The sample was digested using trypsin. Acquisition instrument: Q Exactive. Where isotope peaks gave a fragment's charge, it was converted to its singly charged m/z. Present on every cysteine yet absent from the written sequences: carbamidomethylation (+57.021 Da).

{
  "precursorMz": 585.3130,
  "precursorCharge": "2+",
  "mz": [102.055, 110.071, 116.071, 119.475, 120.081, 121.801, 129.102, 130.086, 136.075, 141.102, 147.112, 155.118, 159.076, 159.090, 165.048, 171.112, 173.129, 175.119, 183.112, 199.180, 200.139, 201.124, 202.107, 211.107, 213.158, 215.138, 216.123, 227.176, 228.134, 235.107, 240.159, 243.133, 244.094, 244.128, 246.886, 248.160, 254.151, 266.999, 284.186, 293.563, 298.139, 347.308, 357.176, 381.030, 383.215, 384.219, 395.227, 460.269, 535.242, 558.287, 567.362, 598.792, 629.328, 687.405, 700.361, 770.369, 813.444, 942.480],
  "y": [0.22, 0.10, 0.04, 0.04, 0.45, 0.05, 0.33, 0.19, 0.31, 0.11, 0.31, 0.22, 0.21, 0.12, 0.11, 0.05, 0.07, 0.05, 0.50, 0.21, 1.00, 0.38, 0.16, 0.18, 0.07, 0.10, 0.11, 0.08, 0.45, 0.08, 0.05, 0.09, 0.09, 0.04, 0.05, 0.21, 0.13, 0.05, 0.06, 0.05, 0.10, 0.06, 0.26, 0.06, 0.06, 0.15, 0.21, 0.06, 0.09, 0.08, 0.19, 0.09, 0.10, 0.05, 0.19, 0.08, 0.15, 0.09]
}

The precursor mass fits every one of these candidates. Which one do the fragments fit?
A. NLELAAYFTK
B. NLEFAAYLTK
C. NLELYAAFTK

Chosen: A (NLELAAYFTK).

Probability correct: 0.99
Ions assigned: 102.055: E immonium | 120.081: F immonium | 129.102: y1-H2O | 130.086: y1-NH3 | 136.075: Y immonium | 147.112: y1 | 200.139: a2 | 211.107: b2-NH3 | 215.138: internal-LE-CO | 228.134: b2 | 235.107: internal-AY | 243.133: internal-LE | 248.160: y2 | 357.176: b3 | 395.227: y3 | 558.287: y4 | 629.328: y5 | 700.361: y6 | 813.444: y7 | 942.480: y8